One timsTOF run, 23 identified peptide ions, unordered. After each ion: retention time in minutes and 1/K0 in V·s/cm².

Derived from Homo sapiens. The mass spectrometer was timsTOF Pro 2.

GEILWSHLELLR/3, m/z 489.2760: 81.6 min, 1/K0 0.784
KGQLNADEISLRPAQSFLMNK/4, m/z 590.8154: 70.2 min, 1/K0 0.894
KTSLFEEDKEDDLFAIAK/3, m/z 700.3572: 72.0 min, 1/K0 0.952
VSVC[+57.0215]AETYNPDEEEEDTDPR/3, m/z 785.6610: 54.8 min, 1/K0 0.992
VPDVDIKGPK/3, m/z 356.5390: 40.6 min, 1/K0 0.726
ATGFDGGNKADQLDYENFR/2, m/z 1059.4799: 58.9 min, 1/K0 1.190
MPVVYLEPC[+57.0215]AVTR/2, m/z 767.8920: 72.8 min, 1/K0 1.099
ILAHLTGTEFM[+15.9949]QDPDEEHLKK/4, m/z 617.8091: 52.9 min, 1/K0 0.908
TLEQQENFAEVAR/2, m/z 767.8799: 54.7 min, 1/K0 1.040
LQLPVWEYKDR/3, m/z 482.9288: 66.4 min, 1/K0 0.828
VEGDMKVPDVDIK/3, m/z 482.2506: 57.6 min, 1/K0 0.853
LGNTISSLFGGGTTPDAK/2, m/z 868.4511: 74.9 min, 1/K0 1.145
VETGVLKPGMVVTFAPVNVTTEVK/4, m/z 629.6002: 84.3 min, 1/K0 0.973
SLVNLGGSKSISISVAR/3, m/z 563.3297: 65.8 min, 1/K0 0.911
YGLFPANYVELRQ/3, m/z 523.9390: 81.0 min, 1/K0 0.814
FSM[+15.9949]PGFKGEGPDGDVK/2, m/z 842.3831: 45.1 min, 1/K0 1.082
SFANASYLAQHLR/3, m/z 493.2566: 59.6 min, 1/K0 0.829
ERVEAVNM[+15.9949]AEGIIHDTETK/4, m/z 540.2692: 56.4 min, 1/K0 0.892
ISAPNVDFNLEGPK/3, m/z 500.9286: 71.7 min, 1/K0 0.832
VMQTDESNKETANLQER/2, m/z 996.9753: 33.8 min, 1/K0 1.155
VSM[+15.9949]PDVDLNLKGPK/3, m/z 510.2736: 54.7 min, 1/K0 0.856
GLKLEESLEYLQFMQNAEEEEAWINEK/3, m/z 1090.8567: 99.8 min, 1/K0 1.083
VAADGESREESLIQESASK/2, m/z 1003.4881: 47.2 min, 1/K0 1.197